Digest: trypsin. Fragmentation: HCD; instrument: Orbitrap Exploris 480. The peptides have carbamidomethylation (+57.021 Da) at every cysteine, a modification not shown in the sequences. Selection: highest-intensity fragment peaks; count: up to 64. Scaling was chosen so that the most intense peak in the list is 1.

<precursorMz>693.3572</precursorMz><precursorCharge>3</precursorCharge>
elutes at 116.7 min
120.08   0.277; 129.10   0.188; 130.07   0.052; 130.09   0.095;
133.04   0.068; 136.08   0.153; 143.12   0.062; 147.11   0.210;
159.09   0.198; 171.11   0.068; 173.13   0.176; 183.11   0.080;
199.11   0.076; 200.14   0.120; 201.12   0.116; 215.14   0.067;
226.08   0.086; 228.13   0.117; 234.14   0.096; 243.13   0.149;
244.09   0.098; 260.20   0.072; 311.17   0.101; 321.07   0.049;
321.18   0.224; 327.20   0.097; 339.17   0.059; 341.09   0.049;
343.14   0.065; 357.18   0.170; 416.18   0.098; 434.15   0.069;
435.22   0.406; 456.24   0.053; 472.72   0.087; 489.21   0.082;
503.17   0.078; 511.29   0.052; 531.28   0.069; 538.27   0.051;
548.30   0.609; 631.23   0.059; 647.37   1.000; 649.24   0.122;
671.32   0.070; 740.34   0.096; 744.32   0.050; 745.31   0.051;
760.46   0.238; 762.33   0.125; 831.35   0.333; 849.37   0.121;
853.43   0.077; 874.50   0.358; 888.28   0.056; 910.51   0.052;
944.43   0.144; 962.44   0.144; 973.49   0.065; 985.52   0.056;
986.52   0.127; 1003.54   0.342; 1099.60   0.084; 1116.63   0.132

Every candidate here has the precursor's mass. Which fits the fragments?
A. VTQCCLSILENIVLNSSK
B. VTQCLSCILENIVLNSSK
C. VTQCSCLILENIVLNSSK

Option A.

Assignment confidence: near certain, 99%
Explained peaks:
  129.10 y1-18
  130.09 y1-17
  133.04 Imm-C(cam)
  147.11 y1
  173.13 a2
  183.11 b2-18
  200.14 NI-28 internal
  201.12 b2
  215.14 LE-28 internal
  226.08 EN-18 internal
  228.13 NI internal
  234.14 y2
  243.13 LE internal
  244.09 EN internal
  311.17 b3-18
  321.07 CC internal
  321.18 y3
  327.20 NIV internal
  339.17 LEN-18 internal
  357.18 LEN internal
  434.15 CCL internal
  435.22 y4
  456.24 ENIV internal
  489.21 b4
  531.28 y5-17
  548.30 y5
  631.23 b5-18
  647.37 y6
  649.24 b5
  744.32 b6-18
  760.46 y7
  762.33 b6
  831.35 b7-18
  849.37 b7
  874.50 y8
  944.43 b8-18
  962.44 b8
  985.52 y9-18
  986.52 y9-17
  1003.54 y9
  1099.60 y10-17
  1116.63 y10